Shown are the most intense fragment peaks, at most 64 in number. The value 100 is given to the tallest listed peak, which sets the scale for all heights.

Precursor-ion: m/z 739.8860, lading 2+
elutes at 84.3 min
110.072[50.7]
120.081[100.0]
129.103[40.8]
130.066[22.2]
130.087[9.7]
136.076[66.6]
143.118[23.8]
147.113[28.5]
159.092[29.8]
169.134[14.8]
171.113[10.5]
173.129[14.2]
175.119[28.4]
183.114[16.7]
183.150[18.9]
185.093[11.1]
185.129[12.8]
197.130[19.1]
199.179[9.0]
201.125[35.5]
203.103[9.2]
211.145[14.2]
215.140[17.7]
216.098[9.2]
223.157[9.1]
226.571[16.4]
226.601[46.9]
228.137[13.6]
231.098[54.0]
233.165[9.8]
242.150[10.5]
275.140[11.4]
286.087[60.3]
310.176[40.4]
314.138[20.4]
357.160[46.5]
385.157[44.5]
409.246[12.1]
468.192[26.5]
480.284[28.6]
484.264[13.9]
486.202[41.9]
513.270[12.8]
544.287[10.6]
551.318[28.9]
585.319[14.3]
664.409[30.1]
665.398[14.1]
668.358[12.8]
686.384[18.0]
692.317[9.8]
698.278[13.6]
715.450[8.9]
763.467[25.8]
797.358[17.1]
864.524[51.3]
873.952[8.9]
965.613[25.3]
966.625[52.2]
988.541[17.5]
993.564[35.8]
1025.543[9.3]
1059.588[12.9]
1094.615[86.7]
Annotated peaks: y1 (147.113); y2 (310.176); y3 (409.246); y4 (480.284); y5 (551.318); y6 (664.409); y7 (763.467); y8 (864.524); y9 (993.564); y10 (1094.615); b3 (286.087); b4 (385.157); b5 (486.202); y1-18 (129.103); y1-17 (130.087); b5-18 (468.192); b7-18 (698.278); b8-18 (797.358); a4 (357.160); internal AAV (242.150); imm(Y) (136.076)
Best candidate: C[Pyro-carbamidomethyl]AAVTETVLAAVYK (more likely than not, 70%)
Measured neutral mass: 1477.757 Da

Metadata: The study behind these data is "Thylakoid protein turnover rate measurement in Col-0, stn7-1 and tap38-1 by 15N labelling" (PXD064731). The sample was sourced from Arabidopsis thaliana. Conditions of this sample: strain: Col-0; genotype: wild type; treatment: 15N metabolic labelling. The proteins underwent trypsin digestion. Spectra were acquired by HCD fragmentation; the instrument was Orbitrap Exploris 240.